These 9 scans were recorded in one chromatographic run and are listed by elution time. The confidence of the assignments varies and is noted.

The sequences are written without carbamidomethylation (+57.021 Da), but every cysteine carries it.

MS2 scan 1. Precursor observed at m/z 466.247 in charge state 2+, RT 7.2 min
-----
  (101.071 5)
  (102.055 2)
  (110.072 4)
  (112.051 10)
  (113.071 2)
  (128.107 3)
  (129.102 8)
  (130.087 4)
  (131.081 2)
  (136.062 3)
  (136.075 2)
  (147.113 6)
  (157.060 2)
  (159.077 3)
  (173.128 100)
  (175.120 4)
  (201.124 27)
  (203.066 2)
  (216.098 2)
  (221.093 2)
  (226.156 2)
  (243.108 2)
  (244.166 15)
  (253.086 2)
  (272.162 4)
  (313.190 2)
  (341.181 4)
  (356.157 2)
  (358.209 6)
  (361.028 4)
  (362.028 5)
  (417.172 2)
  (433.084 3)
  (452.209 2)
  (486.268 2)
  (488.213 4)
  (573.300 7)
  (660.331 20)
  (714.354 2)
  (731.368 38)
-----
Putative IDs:
- SLASSQNPK (prob. 99%)
Mods: none
Bond coverage: 7 of 8
Interpreted peaks: 101.071 Imm-Q | 129.102 y1-H2O | 130.087 y1-NH3 | 131.081 internal AS-CO | 147.113 y1 | 159.077 internal AS | 173.128 a2 | 201.124 b2 | 216.098 internal SQ | 226.156 y2-H2O | 243.108 internal QN | 244.166 y2 | 272.162 b3 | 341.181 b4-H2O | 358.209 y3 | 417.172 internal SSQN | 486.268 y4 | 573.300 y5 | 660.331 y6 | 731.368 y7

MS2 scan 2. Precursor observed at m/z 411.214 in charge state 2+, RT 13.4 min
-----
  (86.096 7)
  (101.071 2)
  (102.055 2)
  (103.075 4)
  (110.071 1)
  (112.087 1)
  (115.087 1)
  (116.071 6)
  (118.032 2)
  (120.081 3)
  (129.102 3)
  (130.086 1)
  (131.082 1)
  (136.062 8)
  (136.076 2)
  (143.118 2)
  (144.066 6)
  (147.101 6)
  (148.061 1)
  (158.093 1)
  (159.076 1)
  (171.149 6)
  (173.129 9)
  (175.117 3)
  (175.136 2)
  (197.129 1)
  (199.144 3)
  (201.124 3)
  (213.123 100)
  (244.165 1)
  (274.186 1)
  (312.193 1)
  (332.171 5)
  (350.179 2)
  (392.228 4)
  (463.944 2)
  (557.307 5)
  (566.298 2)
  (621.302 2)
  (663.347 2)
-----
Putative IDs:
- ASPYEVR (prob. 90%)
Mods: none
Bond coverage: 4 of 6
Interpreted peaks: 102.055 Imm-E | 112.087 Imm-R-NH3 | 131.082 a2 | 136.076 Imm-Y | 158.093 y1-NH3 | 159.076 b2 | 175.117 y1 | 274.186 y2 | 332.171 y5++ | 566.298 y4 | 663.347 y5

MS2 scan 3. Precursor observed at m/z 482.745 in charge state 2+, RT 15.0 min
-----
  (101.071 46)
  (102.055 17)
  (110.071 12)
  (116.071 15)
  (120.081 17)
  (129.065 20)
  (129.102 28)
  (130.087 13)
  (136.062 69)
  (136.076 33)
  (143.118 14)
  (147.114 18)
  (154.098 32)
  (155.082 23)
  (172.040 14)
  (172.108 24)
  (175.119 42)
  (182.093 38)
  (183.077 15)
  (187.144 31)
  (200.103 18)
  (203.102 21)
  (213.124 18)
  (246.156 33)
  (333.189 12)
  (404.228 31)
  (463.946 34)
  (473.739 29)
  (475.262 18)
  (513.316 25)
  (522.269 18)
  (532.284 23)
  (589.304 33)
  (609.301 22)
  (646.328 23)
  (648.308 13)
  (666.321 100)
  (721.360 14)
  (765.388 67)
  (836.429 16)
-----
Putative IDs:
- QAVGSFEAR (prob. 99%)
Mods: none
Bond coverage: 7 of 8
Interpreted peaks: 101.071 a1 | 102.055 Imm-E | 120.081 Imm-F | 172.108 a2 | 175.119 y1 | 182.093 b2-H2O | 183.077 b2-NH3 | 200.103 b2 | 246.156 y2 | 473.739 p-H2O++ | 522.269 y4 | 609.301 y5 | 648.308 y6-H2O | 666.321 y6 | 765.388 y7 | 836.429 y8

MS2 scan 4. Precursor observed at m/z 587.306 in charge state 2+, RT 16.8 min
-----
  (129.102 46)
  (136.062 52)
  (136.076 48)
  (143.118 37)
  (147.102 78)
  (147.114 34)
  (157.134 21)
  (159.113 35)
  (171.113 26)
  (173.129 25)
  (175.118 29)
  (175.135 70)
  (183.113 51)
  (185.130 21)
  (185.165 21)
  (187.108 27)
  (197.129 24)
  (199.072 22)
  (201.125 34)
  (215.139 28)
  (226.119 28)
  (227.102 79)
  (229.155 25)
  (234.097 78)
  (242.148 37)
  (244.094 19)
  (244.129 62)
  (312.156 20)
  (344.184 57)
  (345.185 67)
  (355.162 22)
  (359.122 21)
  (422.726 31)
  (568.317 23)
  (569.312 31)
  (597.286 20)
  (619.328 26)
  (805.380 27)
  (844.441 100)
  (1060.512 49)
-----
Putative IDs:
- ISEPQELETK (prob. 99%)
Mods: none
Bond coverage: 5 of 9
Interpreted peaks: 129.102 y1-H2O | 147.114 y1 | 173.129 a2 | 183.113 b2-H2O | 201.125 b2 | 312.156 b3-H2O | 344.184 internal LET | 355.162 internal EPQ | 422.726 y7++ | 597.286 internal PQELE | 619.328 y5 | 844.441 y7 | 1060.512 y9

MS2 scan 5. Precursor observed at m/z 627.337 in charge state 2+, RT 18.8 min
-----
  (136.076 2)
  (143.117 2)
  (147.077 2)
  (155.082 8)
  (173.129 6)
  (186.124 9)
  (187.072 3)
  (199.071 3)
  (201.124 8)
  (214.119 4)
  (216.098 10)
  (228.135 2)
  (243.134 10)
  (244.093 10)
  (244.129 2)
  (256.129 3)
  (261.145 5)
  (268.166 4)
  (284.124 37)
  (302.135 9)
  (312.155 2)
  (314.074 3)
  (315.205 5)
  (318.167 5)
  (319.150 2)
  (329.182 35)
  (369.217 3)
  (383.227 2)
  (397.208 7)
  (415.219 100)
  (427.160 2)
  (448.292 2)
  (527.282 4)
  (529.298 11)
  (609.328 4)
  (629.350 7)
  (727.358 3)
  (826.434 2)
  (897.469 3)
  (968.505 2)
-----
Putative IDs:
- ATLAAVAEPDPAK (prob. 90%)
Mods: none
Bond coverage: 6 of 12
Interpreted peaks: 155.082 b2-H2O | 201.124 y2-NH3 | 268.166 b3-H2O | 315.205 y3 | 527.282 y5 | 727.358 y7 | 826.434 y8 | 897.469 y9 | 968.505 y10

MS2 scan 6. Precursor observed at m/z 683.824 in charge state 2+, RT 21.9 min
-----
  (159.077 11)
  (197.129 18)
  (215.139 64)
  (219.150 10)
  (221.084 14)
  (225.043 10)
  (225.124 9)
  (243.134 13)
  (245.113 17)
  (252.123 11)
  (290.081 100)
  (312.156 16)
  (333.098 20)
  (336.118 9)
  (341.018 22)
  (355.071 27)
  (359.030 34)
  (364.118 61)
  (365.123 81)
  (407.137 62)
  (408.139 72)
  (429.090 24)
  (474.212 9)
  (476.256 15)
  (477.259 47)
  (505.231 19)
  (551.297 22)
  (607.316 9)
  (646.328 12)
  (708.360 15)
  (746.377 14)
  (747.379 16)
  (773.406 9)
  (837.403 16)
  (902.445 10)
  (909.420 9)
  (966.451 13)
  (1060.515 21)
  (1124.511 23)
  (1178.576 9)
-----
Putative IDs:
- EISAEETAEM[Oxidation]LK (prob. 90%)
Mods: oxidation on M10
Bond coverage: 5 of 11
Interpreted peaks: 215.139 a2 | 225.124 b2-H2O | 243.134 b2 | 312.156 b3-H2O | 607.316 y5 | 708.360 y6 | 773.406 y7-CH4SO | 837.403 y7 | 902.445 y8-CH4SO | 966.451 y8 | 1060.515 y10-CH4SO | 1124.511 y10

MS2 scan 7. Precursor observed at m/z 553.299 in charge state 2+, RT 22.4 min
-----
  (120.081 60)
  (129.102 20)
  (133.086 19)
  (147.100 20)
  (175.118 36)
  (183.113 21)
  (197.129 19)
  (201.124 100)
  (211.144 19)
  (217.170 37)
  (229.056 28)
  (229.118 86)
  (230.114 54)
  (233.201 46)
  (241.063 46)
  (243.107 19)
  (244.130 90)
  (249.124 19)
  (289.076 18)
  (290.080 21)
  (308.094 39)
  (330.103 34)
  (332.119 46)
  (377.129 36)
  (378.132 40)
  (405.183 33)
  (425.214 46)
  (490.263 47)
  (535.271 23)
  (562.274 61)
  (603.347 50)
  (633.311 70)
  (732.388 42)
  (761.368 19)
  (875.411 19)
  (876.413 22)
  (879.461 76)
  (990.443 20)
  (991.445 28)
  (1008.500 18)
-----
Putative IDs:
- VSDVVNFPTK (prob. 60%)
Interpreted peaks: 120.081 Imm-F | 129.102 y1-H2O | 761.368 b7
Apparently also in the isolation window: LDNQAHSYR, 2+, precursor 552.27. Ions: 175.118 y1 | 229.118 b2 | 425.214 y3 | 562.274 y4 | 633.311 y5 | 875.411 y7 | 990.443 y8

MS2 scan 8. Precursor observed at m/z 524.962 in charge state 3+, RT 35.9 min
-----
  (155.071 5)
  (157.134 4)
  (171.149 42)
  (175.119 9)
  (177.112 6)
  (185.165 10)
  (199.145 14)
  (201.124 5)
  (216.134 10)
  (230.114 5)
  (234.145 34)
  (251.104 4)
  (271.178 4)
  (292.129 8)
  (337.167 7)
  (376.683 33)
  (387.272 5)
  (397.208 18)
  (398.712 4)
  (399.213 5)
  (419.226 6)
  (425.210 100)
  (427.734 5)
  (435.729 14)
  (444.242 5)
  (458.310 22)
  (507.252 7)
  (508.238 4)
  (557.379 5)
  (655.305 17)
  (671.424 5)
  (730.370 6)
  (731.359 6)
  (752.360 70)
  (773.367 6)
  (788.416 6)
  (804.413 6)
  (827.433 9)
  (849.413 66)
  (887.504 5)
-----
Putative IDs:
- TKTQVQTDNVAVLR (prob. 90%)
Mods: none
Bond coverage: 6 of 13
Interpreted peaks: 175.119 y1 | 271.178 y2-NH3 | 387.272 y3 | 458.310 y4 | 557.379 y5 | 671.424 y6 | 887.504 y8

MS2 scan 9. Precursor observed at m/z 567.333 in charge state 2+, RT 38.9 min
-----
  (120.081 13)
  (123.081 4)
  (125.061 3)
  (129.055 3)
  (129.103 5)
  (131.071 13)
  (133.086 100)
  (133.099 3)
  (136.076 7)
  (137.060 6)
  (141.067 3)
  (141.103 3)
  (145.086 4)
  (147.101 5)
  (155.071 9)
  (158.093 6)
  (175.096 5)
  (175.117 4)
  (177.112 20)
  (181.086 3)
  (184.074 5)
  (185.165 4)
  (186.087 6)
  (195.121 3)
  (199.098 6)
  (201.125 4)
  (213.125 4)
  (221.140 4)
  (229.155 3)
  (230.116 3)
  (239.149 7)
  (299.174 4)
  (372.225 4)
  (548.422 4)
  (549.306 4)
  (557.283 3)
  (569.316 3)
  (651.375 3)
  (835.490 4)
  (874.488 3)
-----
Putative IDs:
- NALAIVEYLK (prob. 90%)
Mods: none
Bond coverage: 3 of 9
Interpreted peaks: 129.103 y1-H2O | 136.076 Imm-Y | 158.093 a2 | 186.087 b2 | 299.174 b3 | 651.375 y5 | 835.490 y7

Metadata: The proteins had been digested by trypsin. Acquired on Orbitrap Exploris 240 with HCD.